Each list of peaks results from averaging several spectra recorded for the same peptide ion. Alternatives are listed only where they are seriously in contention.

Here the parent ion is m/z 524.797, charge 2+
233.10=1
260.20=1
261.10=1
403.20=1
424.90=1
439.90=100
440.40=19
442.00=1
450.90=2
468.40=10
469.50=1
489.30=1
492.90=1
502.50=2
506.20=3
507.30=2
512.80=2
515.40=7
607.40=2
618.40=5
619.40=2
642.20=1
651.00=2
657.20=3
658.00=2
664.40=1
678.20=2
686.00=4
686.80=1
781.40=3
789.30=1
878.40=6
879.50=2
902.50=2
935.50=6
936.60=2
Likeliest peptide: IGPYVC(+57.02)VIK, probability 0.99
Bond coverage: 6 of 8
Protein: Orotidine 5'-phosphate decarboxylase (ura4, P14965)
Residues: 54-62
Order not shown by the fragments: V5-V7
Explained peaks: 260.20 is y2, 439.90 is y7++, 468.40 is y8++, 618.40 is y5, 619.40 is y5 13C, 781.40 is y6, 878.40 is y7, 879.50 is y7 13C, 902.50 is b8, 935.50 is y8, 936.60 is y8 13C

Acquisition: Origin (species): Schizosaccharomyces pombe. Fragmentation was done with CID. MS2 resolution: low (0.5 m/z tolerance).